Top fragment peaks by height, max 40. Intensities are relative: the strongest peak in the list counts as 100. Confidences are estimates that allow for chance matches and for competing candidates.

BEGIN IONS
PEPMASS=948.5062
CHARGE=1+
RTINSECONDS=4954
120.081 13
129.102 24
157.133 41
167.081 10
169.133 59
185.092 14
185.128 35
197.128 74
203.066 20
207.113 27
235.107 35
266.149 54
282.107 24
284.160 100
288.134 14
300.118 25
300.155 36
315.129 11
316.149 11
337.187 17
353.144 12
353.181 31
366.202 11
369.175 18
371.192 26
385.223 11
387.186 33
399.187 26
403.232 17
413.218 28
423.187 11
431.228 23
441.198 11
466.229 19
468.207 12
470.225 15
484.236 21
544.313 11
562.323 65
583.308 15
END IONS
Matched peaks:
imm. F 120.081
a2 157.133
b2 185.128
internal SPV-H2O 266.149
internal DSP-H2O 282.107
internal SPV 284.160
internal DSP 300.118
b3 300.155
internal IDS 316.149
y3 366.202
b4-H2O 369.175
internal SPVS 371.192
b4 387.186
internal DSPV 399.187
internal PVSF 431.228
b5-H2O 466.229
b5 484.236
y5-H2O 544.313
y5 562.323
b6 583.308
Peptide call: AIDSPVSFL, near certain
Mods: none | Chemical formula: C44H69N9O14 | Calculated monoisotopic mass: 947.4964 Da | Bonds covered: 5 of 8 | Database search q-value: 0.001 | Source protein: Regulator of nonsense transcripts 1 (UPF1, Q92900) | Residues: 562-570 | Organism: Homo sapiens | Measured neutral mass: 947.499 Da | Residues whose order the peaks leave open: A1-I2, S7-L9

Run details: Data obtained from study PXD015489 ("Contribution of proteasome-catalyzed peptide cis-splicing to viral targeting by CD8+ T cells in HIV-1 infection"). Species of origin: Homo sapiens. The sample: strain: C8166; material: T cell line cells; treatment: uninfected; extract: HLA class I-bound peptides (W6/32 immunoprecipitation). No protease was added before measurement. The mass spectrometer was Orbitrap Fusion Lumos.